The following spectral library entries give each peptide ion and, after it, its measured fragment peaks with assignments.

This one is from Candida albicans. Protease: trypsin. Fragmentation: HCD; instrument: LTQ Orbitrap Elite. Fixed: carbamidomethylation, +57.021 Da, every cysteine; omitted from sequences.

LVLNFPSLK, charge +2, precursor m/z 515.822
101.072 7
102.056 8
110.072 20
120.082 44 imm. F
129.103 59 y1-H2O
130.066 7
130.087 14 y1-NH3
136.077 35
141.103 9
143.119 7
147.114 30 y1
155.082 8
157.098 10
159.077 8
159.093 29
159.113 14
166.087 14
169.098 7
173.130 12
175.120 10
183.114 7
185.057 19
185.092 7
185.166 100 a2
187.073 7
187.109 7
187.145 11
199.182 17
201.125 14
203.068 16
213.161 33 b2
215.140 8
216.099 6
227.177 11
228.136 17
231.062 20
238.120 8
243.136 7
244.167 19
260.199 11 y2
280.167 7
301.189 28
329.184 9
333.194 38
344.147 12
347.231 8 y3
356.220 8
375.205 8 int(LNF)
414.273 9
426.276 7 y4-H2O
444.226 10
444.284 56 y4
462.236 7
506.275 9
575.323 20
591.352 19 y5
614.392 7
662.367 7
688.406 15
701.424 30
705.398 17 y6
801.483 8
818.482 39 y7
917.547 7 y8
ID confidence: near certain

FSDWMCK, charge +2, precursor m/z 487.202
101.072 3
102.056 5
103.055 5
104.054 3 imm. M
110.072 15
120.082 100 imm. F
129.103 32 y1-H2O
130.087 14 y1-NH3
136.077 29
144.082 5
147.114 33 y1
157.134 5
158.093 4
159.092 13 imm. W
159.113 5
162.092 4
171.150 6
173.130 5
175.120 13
183.114 7
183.150 5
184.073 7
185.129 3
195.041 4
197.130 4
199.182 5
201.125 17
207.114 10 a2
211.145 4
212.068 8
215.140 5
217.138 3
227.177 3
228.136 4
229.095 11
229.120 21
242.187 4
244.167 11
246.183 4
260.198 35
262.153 7
266.079 4
283.106 4
284.162 5
300.131 5
302.115 4
307.145 17 y2
375.231 9
389.147 5 int(SDW)
438.186 6 y3
448.279 8
470.299 6
474.308 5
561.365 11
575.355 10
624.266 4 y4
674.451 5
676.402 8
745.494 4
747.439 14
775.398 6
826.324 6 y6
862.467 10
874.470 3
ID confidence: near certain

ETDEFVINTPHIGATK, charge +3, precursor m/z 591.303
102.056 47 a1
110.072 14 imm. H
120.082 100 imm. F
129.103 43 y1-H2O
130.087 15 y1-NH3
136.076 25
140.072 39
143.119 85
147.114 23 y1
158.083 14
171.114 50
175.120 23
183.114 14
185.093 36
185.166 44
188.104 13
195.078 47
201.125 53
203.104 20 a2
213.089 17 b2-H2O
213.161 16
216.099 16
217.083 24
217.137 12
219.151 40
226.121 22
228.136 24
229.120 31
235.121 18
245.078 83
247.146 26
272.174 32
279.136 31
286.142 91
300.157 12
310.105 15
312.156 12
328.115 23 b3-H2O
329.194 23
357.180 13
362.214 15 y7 2+
376.223 20 y4
391.224 12
392.148 25 int(DEF)
400.271 17
457.160 27 b4-H2O
479.761 29
489.306 23 y5
517.795 11
526.305 15 y10 2+
563.337 46
626.367 17 y6
679.382 13
710.402 78
723.418 75 y7
733.404 43
781.440 89
824.468 20 y8
861.458 13
894.523 21
938.511 41 y9
958.516 12
1009.551 37
1051.595 23 y10
ID confidence: near certain

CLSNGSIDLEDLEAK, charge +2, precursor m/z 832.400
101.072 3
110.072 9
120.082 4
129.103 12 y1-H2O
130.087 6 y1-NH3
133.044 17 a1
136.077 12
147.114 12 y1
155.119 9
159.077 4
161.039 6
175.120 5
183.114 8
183.150 3
185.166 22
200.141 4 y2-H2O
201.106 5
201.125 8 y2-NH3
213.161 7
217.083 5
218.151 12 y2
229.101 8
229.120 5 int(ID)
246.129 100 a2
248.124 4
258.147 5 int(GSI)
259.106 3 int(SNG)
261.158 4
274.124 24 b2
299.140 3
328.128 3
329.184 6 y3-H2O
343.144 4 b3-H2O
347.195 6 y3
357.252 4
358.164 5 int(DLE)
361.156 15 b3
434.263 4
459.172 3
460.280 7 y4
473.190 3 int(DLED)
502.177 3
506.313 4
515.192 3 b5-NH3
526.313 3
575.310 8 y5
611.278 3
615.263 3
704.351 8 y6
715.322 3
817.437 8 y7
834.450 10
837.462 15
932.463 14 y8
936.533 7
1035.603 7
1045.548 7 y9
1117.620 14
1132.585 5 y10
1189.602 9 y11
1303.643 4 y12
1304.650 4 y12 isotope
1373.661 3 y13-NH3
1390.681 16 y13
ID confidence: near certain

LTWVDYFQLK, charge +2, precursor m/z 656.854
101.072 13 imm. Q
102.056 7
110.072 17
120.082 90 imm. F
129.067 8
129.103 32 y1-H2O
130.066 12
130.087 14 y1-NH3
132.082 12
136.077 48 imm. Y
142.124 16
143.118 8
147.114 24 y1
152.108 8
157.135 7
159.093 100 imm. W
169.134 11
170.061 12
171.114 7
173.130 12
175.120 9
187.088 7
187.145 29 a2
197.130 13 b2-H2O
201.124 13
214.119 6
215.140 18 b2
229.119 9
233.166 12
240.136 6
241.134 8
243.134 6
245.077 7
246.182 7
258.164 19
260.140 11 int(TW-CO)
260.199 12 y2
261.162 8
267.111 9
276.135 14 int(FQ)
279.098 7 int(DY)
288.135 9 int(TW)
305.185 14
338.149 6
371.229 7 y3-NH3
377.194 13
383.203 7
388.258 8 y3
442.309 9
489.306 8
490.277 8
535.327 10 y4
604.340 11
622.368 6
640.373 10
698.391 13 y5
717.418 9
753.454 7
813.420 33 y6
846.463 8
912.490 22 y7
961.491 21
1074.568 7
1098.567 10 y8
ID confidence: near certain